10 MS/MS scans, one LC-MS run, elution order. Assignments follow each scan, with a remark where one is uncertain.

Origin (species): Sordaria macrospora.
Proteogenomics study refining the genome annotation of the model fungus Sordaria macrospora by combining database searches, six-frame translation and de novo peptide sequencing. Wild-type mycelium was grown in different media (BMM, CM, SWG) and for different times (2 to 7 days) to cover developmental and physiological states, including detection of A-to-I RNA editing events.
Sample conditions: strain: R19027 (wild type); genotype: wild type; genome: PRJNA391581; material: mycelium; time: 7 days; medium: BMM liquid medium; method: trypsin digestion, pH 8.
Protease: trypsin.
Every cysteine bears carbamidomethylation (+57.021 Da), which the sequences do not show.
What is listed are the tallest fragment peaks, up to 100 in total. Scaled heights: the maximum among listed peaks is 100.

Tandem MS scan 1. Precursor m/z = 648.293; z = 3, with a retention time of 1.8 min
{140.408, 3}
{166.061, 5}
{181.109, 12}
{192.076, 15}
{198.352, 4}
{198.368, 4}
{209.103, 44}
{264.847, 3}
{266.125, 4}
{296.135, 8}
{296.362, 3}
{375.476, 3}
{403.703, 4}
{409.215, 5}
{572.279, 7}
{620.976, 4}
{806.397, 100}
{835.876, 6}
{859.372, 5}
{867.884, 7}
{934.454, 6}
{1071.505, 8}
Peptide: AHSAM[Oxidation]TEQHQPHYYAR - good, 90%
Calculated mass: 1941.8540 Da
Explained intensity: 81%
From protein: CCR4-Not complex 3'-5'-exoribonuclease subunit Ccr4 (SMACR_09140, A0A8S8ZS29)
Location: 185-200
Identified fragments: 409.215 (y3), 572.279 (y4), 806.397 (y6), 403.703 (y6 2+), 934.454 (y7), 1071.505 (y8), 867.884 (y14 2+), 209.103 (b2), 296.135 (b3), 859.372 (y14-NH3 2+), 181.109 (a2), 266.125 (int QH)

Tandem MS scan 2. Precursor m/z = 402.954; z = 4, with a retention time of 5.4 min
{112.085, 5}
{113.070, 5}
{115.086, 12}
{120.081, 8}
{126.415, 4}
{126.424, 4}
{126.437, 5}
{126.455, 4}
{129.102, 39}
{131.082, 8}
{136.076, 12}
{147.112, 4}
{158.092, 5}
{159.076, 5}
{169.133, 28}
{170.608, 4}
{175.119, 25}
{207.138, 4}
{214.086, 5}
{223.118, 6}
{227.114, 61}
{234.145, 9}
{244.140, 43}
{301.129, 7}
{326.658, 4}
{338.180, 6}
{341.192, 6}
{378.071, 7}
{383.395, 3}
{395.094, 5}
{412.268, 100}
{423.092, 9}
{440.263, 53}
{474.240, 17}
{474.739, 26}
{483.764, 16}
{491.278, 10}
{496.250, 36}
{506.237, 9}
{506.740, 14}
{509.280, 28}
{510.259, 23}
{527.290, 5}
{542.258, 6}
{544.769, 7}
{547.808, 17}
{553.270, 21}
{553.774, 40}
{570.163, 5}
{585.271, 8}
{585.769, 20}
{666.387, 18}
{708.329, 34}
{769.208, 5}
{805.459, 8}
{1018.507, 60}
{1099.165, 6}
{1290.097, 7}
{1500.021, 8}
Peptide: SRPVSAM[Oxidation]RPDGTYR - firm, 99%
Calculated mass: 1607.7838 Da
Explained intensity: 56%
From protein: PWWP domain-containing protein (SMACR_04341, A0A8S9A1I4)
Location: 208-221
Identified fragments: 175.119 (y1), 338.180 (y2), 496.250 (y4), 708.329 (y6), 506.237 (y8 2+), 585.271 (y10 2+), 244.140 (b2), 341.192 (b3), 440.263 (b4), 527.290 (b5), 158.092 (y1-NH3), 474.240 (y8-CH4SO 2+), 1018.507 (y9-CH4SO), 553.270 (y10-CH4SO 2+), 227.114 (b2-NH3), 509.280 (b5-H2O), 412.268 (a4), 112.085 (immonium R-NH3), 136.076 (immonium Y)

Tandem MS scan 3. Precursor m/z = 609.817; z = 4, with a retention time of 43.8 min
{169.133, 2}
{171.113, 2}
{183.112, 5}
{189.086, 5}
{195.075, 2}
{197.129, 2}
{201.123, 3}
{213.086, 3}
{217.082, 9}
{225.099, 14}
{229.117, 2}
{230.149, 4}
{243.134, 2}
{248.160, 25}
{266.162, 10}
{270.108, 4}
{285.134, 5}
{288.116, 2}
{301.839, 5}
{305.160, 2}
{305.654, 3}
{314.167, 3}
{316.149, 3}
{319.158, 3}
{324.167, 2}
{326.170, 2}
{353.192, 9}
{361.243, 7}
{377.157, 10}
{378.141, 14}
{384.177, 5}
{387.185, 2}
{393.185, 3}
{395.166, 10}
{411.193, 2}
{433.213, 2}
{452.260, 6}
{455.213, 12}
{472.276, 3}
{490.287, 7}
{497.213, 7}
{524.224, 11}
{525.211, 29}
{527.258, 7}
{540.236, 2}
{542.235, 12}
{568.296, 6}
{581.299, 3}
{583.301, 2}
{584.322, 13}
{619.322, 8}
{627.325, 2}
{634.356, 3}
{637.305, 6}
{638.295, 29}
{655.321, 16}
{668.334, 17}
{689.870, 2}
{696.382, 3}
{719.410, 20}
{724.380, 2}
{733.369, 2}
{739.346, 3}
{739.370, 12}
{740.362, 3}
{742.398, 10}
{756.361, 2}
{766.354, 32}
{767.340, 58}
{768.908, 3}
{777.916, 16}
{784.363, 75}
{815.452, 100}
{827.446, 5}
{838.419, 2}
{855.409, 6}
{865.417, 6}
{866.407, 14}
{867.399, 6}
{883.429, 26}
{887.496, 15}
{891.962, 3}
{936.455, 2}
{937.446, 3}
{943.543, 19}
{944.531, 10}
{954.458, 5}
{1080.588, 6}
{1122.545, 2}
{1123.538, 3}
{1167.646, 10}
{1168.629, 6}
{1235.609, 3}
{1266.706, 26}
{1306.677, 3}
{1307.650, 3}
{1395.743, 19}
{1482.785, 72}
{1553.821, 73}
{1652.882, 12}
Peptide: QEHFLEVASEVSHKPVEEITK - firm, 99%
Calculated mass: 2435.2333 Da
Explained intensity: 82%
From protein: SMP domain-containing protein (SMACR_03184, A0A8S9A5M4)
Location: 62-82
Identified fragments: 248.160 (y2), 361.243 (y3), 490.287 (y4), 619.322 (y5), 815.452 (y7), 943.543 (y8), 472.276 (y8 2+), 1167.646 (y10), 584.322 (y10 2+), 1266.706 (y11), 1395.743 (y12), 1482.785 (y13), 1553.821 (y14), 1652.882 (y15), 395.166 (b3), 542.235 (b4), 655.321 (b5), 784.363 (b6), 883.429 (b7), 954.458 (b8), 230.149 (y2-H2O), 689.870 (y12-NH3 2+), 733.369 (y13-NH3 2+), 768.908 (y14-NH3 2+), 377.157 (b3-H2O), 378.141 (b3-NH3), 524.224 (b4-H2O), 525.211 (b4-NH3), 637.305 (b5-H2O), 638.295 (b5-NH3), 319.158 (b5-H2O 2+), 766.354 (b6-H2O), 767.340 (b6-NH3), 384.177 (b6-NH3 2+), 865.417 (b7-H2O), 866.407 (b7-NH3), 433.213 (b7-H2O 2+), 936.455 (b8-H2O), 937.446 (b8-NH3), 627.325 (a5), 756.361 (a6), 169.133 (int PV-CO), 171.113 (int VA), 189.086 (int SE-CO), 197.129 (int PV), 201.123 (int EV-CO), 217.082 (int SE), 225.099 (int SH), 229.117 (int EV), 243.134 (int LE), 266.162 (int HK), 270.108 (int ASE-H2O), 285.134 (int HF), 288.116 (int ASE), 316.149 (int SEV), 324.167 (int VSH), 326.170 (int PVE), 353.192 (int SHK), 387.185 (int EVAS), 452.260 (int VSHK), 455.213 (int PVEE), 527.258 (int EHFL), 568.296 (int PVEEI)

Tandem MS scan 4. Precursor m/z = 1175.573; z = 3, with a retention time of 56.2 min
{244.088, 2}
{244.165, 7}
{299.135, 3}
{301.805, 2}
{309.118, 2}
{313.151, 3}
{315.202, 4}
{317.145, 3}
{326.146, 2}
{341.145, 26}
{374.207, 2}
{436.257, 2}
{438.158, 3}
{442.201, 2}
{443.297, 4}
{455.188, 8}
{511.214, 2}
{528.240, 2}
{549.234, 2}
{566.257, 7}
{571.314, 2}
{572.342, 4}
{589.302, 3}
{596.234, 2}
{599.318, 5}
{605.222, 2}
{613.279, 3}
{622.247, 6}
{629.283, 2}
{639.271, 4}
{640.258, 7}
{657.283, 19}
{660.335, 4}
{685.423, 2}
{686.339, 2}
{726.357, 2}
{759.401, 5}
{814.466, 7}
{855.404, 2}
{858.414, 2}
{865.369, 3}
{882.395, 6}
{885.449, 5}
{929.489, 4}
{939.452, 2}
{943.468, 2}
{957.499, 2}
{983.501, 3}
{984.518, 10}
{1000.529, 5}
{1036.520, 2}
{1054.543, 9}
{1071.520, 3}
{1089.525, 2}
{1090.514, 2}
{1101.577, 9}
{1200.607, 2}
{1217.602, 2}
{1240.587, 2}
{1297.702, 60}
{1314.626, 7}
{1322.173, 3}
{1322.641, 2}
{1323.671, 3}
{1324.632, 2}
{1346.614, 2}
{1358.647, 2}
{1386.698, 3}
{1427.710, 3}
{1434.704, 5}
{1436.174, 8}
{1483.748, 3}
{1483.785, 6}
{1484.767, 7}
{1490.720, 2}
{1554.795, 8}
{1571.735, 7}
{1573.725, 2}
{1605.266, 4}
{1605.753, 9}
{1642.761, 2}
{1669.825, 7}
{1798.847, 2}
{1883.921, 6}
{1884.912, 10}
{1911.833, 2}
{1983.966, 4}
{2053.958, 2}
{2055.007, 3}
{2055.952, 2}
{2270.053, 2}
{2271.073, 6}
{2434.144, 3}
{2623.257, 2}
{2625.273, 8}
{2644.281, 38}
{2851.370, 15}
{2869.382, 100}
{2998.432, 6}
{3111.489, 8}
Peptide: TTNPNEPGAPLYSQAVSQDAGEPVTADEIEKAPK - firm, 99%
Calculated mass: 3523.6955 Da
Explained intensity: 47%
From protein: Uncharacterized protein (SMACR_01450, A0A8S8ZVA0)
Location: 2-35
Identified fragments: 244.165 (y2), 315.202 (y3), 443.297 (y4), 572.342 (y5), 685.423 (y6), 814.466 (y7), 929.489 (y8), 1000.529 (y9), 1101.577 (y10), 1297.702 (y12), 1483.748 (y14), 1554.795 (y15), 1669.825 (y16), 1884.912 (y18), 1983.966 (y19), 2055.007 (y20), 1434.704 (y28 2+), 3111.489 (y30), 317.145 (b3), 528.240 (b5), 657.283 (b6), 882.395 (b9), 1605.753 (b31 2+), 983.501 (y9-NH3), 2851.370 (y28-NH3), 1490.720 (y29-NH3 2+), 299.135 (b3-H2O), 511.214 (b5-NH3), 639.271 (b6-H2O), 640.258 (b6-NH3), 865.369 (b9-NH3), 313.151 (int TNP), 326.146 (int NPN), 341.145 (int PNE), 374.207 (int PLY), 436.257 (int PGAPL), 455.188 (int NPNE), 566.257 (int PNEPGA), 599.318 (int PGAPLY), 613.279 (int PVTADE), 660.335 (int PLYSQA)

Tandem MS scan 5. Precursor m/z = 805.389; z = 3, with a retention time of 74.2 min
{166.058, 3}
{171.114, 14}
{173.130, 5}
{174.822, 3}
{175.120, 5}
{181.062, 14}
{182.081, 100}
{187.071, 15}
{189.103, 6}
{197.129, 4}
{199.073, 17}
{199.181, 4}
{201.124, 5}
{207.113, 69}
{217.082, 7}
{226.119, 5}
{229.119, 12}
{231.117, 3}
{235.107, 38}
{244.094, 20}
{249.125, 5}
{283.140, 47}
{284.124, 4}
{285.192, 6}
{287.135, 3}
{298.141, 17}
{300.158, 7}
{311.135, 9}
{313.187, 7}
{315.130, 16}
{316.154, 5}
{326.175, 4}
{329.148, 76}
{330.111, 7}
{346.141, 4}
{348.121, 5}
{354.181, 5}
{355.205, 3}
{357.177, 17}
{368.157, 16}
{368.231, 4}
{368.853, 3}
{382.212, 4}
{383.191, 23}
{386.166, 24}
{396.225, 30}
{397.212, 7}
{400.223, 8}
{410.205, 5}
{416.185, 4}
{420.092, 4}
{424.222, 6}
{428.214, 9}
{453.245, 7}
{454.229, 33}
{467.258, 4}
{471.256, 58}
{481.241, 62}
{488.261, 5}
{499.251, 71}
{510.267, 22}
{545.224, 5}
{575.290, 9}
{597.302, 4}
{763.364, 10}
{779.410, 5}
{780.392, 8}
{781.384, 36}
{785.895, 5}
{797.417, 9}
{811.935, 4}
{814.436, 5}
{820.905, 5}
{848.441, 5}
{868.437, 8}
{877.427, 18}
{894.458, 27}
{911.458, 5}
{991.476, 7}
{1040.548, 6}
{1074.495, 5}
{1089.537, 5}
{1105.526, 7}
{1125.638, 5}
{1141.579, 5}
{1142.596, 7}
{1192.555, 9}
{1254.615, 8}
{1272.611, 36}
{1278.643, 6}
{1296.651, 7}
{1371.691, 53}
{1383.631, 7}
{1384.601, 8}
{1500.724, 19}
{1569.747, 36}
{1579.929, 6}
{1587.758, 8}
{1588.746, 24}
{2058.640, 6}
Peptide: LGEGAAPGQINSSLKDTMVESFY - firm, 99%
Calculated mass: 2413.1471 Da
Explained intensity: 44%
From protein: Eukaryotic translation initiation factor 6 (spd3, A0A8S8ZJT0)
Location: 224-246
Identified fragments: 182.081 (y1), 329.148 (y2), 416.185 (y3), 545.224 (y4), 171.114 (b2), 300.158 (b3), 357.177 (b4), 428.214 (b5), 499.251 (b6), 781.384 (b9), 410.205 (b5-H2O), 481.241 (b6-H2O), 991.476 (b11-NH3), 1278.643 (b14-NH3), 471.256 (a6), 226.119 (int APG), 244.094 (int GEG), 283.140 (int PGQ), 315.130 (int GEGA), 330.111 (int DTM-H2O), 348.121 (int DTM), 396.225 (int PGQI), 510.267 (int PGQIN), 597.302 (int PGQINS)

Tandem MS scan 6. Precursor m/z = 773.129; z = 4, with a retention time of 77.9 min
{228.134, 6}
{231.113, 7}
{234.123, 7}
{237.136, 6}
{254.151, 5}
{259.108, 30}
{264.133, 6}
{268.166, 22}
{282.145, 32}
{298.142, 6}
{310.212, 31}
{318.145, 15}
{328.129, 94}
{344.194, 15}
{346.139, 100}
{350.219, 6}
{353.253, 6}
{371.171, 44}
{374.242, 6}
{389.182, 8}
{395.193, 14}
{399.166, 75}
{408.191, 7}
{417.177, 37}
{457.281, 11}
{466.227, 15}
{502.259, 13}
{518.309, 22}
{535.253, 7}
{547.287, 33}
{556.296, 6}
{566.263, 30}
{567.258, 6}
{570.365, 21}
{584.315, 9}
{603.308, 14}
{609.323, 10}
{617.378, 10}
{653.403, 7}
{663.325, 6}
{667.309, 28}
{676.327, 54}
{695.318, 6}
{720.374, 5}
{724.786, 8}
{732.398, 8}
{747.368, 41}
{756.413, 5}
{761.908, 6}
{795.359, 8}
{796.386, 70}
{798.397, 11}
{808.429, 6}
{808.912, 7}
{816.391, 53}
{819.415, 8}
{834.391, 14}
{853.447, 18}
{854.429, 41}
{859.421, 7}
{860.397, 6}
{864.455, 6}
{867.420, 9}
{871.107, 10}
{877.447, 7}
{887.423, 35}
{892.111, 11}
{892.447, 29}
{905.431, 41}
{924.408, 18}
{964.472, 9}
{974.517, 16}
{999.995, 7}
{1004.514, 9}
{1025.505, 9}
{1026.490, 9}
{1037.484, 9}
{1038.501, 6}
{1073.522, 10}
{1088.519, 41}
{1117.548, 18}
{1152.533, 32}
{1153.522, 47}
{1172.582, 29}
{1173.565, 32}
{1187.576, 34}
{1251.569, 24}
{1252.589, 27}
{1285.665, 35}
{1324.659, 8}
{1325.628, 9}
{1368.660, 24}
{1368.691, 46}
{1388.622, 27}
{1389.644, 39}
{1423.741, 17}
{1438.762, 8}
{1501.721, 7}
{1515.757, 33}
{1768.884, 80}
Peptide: [Gln->pyro-Glu]-QFSAPPSPPAEASAPAVIHVDIEQTGTGGM[Oxidation]K - firm, 99%
Calculated mass: 3088.4812 Da
Explained intensity: 44%
From protein: Lccl domain-containing protein (SMACR_05177, A0A8S8ZSJ7)
Location: 54-84
Identified fragments: 408.191 (y4), 566.263 (y6), 667.309 (y7), 924.408 (y9), 1037.484 (y10), 1152.533 (y11), 1251.569 (y12), 1388.622 (y13), 1501.721 (y14), 1768.884 (y17), 859.421 (y26 3+), 259.108 (b2), 346.139 (b3), 417.177 (b4), 795.359 (b8), 344.194 (y4-CH4SO), 502.259 (y6-CH4SO), 603.308 (y7-CH4SO), 389.182 (y8-H2O 2+), 1088.519 (y11-CH4SO), 1187.576 (y24-H2O 2+), 328.129 (b3-H2O), 399.166 (b4-H2O), 231.113 (a2), 318.145 (a3), 264.133 (int PPS-H2O), 268.166 (int PAV), 282.145 (int PPS), 298.142 (int PAE), 350.219 (int VIH), 395.193 (int PPAE), 466.227 (int PPAEA), 518.309 (int PAVIH), 547.287 (int PPSPPA), 617.378 (int PAVIHV)

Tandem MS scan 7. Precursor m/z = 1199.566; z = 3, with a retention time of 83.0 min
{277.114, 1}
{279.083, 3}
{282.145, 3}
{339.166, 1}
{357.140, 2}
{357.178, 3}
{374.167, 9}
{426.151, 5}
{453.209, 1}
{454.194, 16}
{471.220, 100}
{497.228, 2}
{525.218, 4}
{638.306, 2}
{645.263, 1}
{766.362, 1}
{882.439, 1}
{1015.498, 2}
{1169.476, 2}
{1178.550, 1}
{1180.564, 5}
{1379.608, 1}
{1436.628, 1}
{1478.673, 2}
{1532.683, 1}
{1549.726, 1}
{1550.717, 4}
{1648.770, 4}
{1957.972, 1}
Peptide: MM[Oxidation]FVLQDCQPLVVGGQEYKEDLGTNSGLPPSGN - tentative, 45% / M[Oxidation]MFVLQDCQPLVVGGQEYKEDLGTNSGLPPSGN - tentative, 45%
The doubt is over which residue is modified.
From protein: Cupin type-2 domain-containing protein (SMACR_03348, A0A8S8ZK08)
Location: 160-192
Identified fragments for the first candidate: 277.114 (y3), 374.167 (y4), 471.220 (y5), 1648.770 (y16), 279.083 (b2), 426.151 (b3), 525.218 (b4), 638.306 (b5), 766.362 (b6), 1169.476 (b9), 1379.608 (b11), 1478.673 (b12), 357.140 (y4-NH3), 453.209 (y5-H2O), 454.194 (y5-NH3), 497.228 (a4), 282.145 (int PPS), 339.166 (int PPSG), 357.178 (int LQD)

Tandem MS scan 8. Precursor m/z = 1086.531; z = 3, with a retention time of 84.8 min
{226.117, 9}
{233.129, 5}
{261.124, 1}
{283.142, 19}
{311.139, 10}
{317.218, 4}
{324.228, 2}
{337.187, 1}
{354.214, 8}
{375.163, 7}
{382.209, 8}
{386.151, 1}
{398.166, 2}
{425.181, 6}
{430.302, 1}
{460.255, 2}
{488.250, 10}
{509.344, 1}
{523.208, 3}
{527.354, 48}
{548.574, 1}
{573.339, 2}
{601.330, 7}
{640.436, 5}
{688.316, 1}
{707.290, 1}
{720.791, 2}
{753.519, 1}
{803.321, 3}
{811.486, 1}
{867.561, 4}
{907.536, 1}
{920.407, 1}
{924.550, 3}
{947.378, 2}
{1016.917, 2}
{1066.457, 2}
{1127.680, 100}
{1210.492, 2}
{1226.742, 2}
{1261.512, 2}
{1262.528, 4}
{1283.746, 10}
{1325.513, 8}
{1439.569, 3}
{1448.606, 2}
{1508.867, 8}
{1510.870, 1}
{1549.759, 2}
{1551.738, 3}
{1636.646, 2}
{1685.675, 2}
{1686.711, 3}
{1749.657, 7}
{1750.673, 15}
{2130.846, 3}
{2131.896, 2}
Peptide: YFNPCGAHPSGIM[Oxidation]GEDPQGVPYNLLPLLGK - good, 90%
Calculated mass: 3256.5685 Da
Explained intensity: 71%
From protein: UDP-glucose 4-epimerase (SMACR_01166, A0A8S8ZHJ5)
Location: 195-224
Identified fragments: 317.218 (y3), 430.302 (y4), 527.354 (y5), 640.436 (y6), 753.519 (y7), 867.561 (y8), 1127.680 (y10), 1226.742 (y11), 1508.867 (y14), 311.139 (b2), 425.181 (b3), 947.378 (b8), 1448.606 (b13), 283.142 (a2), 226.117 (int PQ), 261.124 (int IM[Oxidation]), 324.228 (int LLP), 375.163 (int PYN), 382.209 (int PQGV), 386.151 (int PCGA), 398.166 (int DPQG), 488.250 (int PYNL), 523.208 (int PCGAH), 601.330 (int PYNLL)

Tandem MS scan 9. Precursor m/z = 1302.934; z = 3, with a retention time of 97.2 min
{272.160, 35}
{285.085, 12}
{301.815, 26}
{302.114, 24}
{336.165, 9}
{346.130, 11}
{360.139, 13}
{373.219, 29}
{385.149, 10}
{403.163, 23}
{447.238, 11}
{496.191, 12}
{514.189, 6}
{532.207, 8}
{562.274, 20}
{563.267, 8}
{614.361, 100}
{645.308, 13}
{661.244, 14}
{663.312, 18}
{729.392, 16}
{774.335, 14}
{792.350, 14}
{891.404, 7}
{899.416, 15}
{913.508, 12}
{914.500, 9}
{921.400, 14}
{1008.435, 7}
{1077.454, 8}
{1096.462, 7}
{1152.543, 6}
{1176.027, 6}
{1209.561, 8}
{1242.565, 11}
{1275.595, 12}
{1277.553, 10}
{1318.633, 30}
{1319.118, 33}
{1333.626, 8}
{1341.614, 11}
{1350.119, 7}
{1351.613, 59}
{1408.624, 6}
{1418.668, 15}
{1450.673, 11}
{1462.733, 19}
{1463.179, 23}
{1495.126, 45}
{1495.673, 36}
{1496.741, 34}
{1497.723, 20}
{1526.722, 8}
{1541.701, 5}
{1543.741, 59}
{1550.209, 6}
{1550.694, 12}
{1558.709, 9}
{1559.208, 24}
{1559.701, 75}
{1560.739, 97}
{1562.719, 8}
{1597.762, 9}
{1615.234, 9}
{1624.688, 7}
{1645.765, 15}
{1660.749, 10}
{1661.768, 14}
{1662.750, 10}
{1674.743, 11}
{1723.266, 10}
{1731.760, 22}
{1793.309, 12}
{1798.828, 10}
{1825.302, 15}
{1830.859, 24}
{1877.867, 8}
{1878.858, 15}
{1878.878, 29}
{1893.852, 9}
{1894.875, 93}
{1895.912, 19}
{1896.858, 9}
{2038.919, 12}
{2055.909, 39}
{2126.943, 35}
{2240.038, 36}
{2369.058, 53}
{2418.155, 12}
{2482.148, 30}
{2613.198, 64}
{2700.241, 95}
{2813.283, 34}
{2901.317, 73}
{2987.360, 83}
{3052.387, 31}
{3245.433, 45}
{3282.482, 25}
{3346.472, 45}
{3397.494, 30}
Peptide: FIWDTEESSLSM[Oxidation]IELACPHTPESGMEALDQITPR - fair, 75% / FIWDTEESSLSMIELACPHTPESGM[Oxidation]EALDQITPR - speculative, 15%
The doubt is over which residue is modified.
From protein: AA1-like domain-containing protein (SMACR_04579, A0A8S9A4B2)
Location: 114-147
Identified fragments for the first candidate: 373.219 (y3), 614.361 (y5), 729.392 (y6), 913.508 (y8), 1543.741 (y14), 1878.878 (y17), 2038.919 (y18), 1350.119 (y24 2+), 447.238 (b3), 562.274 (b4), 663.312 (b5), 792.350 (b6), 921.400 (b7), 1008.435 (b8), 1526.722 (y14-NH3), 1341.614 (y24-NH3 2+), 645.308 (b5-H2O), 774.335 (b6-H2O), 1077.454 (b9-H2O), 1277.553 (b11-H2O)

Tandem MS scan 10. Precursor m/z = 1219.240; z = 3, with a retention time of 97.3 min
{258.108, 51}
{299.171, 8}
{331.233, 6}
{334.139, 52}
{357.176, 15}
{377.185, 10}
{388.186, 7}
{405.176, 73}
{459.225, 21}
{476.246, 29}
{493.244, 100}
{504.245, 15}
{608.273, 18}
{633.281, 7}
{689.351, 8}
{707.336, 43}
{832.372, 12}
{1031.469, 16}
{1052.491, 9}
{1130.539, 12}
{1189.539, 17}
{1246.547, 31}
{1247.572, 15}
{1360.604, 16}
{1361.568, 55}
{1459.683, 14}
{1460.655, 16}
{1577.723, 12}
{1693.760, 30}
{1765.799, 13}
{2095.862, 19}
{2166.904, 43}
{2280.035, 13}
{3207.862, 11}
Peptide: FGEAVEQAQAVVFLASDEASFVNGHDMVVDGGMTK - firm, 99%
Calculated mass: 3654.6970 Da
Explained intensity: 76%
From protein: Uncharacterized protein (SMACR_05988, A0A8S8ZXA1)
Location: 224-258
Identified fragments: 493.244 (y5), 608.273 (y6), 707.336 (y7), 1052.491 (y10), 1189.539 (y11), 1246.547 (y12), 1360.604 (y13), 1459.683 (y14), 1693.760 (y16), 2166.904 (y21), 2280.035 (y22), 334.139 (b3), 405.176 (b4), 504.245 (b5), 633.281 (b6), 832.372 (b8), 1031.469 (b10), 1130.539 (b11), 476.246 (a5), 258.108 (int EQ), 299.171 (int QAV), 357.176 (int VEQ)